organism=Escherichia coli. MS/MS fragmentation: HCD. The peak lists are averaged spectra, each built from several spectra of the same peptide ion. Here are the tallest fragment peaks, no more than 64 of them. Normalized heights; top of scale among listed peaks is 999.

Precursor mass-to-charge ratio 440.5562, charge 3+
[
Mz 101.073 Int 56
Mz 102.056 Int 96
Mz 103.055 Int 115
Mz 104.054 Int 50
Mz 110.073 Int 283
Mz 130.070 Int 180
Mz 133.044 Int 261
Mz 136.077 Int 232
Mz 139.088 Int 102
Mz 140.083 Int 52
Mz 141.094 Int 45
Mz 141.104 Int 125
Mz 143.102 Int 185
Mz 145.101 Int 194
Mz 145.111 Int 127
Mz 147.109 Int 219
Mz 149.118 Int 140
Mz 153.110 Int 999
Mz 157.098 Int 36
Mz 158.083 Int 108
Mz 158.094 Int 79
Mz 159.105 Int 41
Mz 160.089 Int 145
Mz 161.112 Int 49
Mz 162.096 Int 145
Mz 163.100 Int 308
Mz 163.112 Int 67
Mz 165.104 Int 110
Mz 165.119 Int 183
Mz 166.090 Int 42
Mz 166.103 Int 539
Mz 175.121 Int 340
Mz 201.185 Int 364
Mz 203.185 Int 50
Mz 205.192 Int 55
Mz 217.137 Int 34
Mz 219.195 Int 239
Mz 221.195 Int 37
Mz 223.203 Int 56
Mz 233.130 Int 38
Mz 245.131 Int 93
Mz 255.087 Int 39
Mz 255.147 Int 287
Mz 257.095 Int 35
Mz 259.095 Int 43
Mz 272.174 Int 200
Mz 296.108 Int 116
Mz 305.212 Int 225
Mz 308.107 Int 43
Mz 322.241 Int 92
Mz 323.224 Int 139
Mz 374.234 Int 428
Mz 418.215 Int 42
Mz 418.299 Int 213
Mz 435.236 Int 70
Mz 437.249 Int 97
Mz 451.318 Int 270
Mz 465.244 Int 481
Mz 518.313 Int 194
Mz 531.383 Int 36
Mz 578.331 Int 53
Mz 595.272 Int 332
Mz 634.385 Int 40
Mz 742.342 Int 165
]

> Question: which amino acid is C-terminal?
Arginine, written R.

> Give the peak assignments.
175.121  y1
272.174  y2
435.236  y3
595.272  y4
742.342  y5
465.244  b1
578.331  b2
158.094  y1-NH3
255.147  y2-NH3
418.215  y3-NH3
437.249  a1
133.044  imm. C(cam)
136.077  imm. Y
305.212  whole tag

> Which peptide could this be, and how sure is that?
[iTRAQ8plex]-C[Carbamidomethyl]IFC[Carbamidomethyl]YPR, probability 0.99

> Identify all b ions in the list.
b1 and b2.